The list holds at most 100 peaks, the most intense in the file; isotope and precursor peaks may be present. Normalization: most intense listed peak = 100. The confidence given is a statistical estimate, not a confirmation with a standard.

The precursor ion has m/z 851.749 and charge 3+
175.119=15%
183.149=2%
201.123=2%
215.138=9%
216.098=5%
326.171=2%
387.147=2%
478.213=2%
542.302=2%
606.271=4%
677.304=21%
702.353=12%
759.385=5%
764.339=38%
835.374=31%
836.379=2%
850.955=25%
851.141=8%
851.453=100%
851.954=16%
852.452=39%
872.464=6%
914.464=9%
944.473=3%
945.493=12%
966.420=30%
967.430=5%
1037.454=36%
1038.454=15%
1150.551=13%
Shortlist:
- WSMIALAVSAGTSQLAMASAQDESK (probable)
Formula: C108H177N29O38S2
Calculated mass: 2552.2251 Da
Bond coverage: 10 of 24
Protein: Basic-amino-acid specific porin OprD (oprD, Q88NK1)
Residues: 6-30
Protein's organism: Pseudomonas putida
Fragment annotation: y4 478.213; y5 606.271; y6 677.304; y7 764.339; y8 835.374; y9 966.420; y10 1037.454; y11 1150.551; b6 702.353; b8 872.464; b3-H2O 387.147; int. SQ 216.098; y8 M+1 836.379; y9 M+1 967.430; y10 M+1 1038.454

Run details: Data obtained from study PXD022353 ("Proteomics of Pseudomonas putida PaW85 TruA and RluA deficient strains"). The sample was sourced from Pseudomonas putida KT2440. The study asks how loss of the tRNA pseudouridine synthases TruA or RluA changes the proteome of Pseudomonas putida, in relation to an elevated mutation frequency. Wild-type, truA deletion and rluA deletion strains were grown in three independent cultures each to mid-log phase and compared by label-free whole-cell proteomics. Sample details: strain: PaW85 (KT2440 isogenic); material: whole cells; genotype: truA deletion; medium: M9 glucose + casamino acids; time: mid-log phase. Enzymatic digestion was performed using trypsin. Note that the instrument was LTQ Orbitrap XL.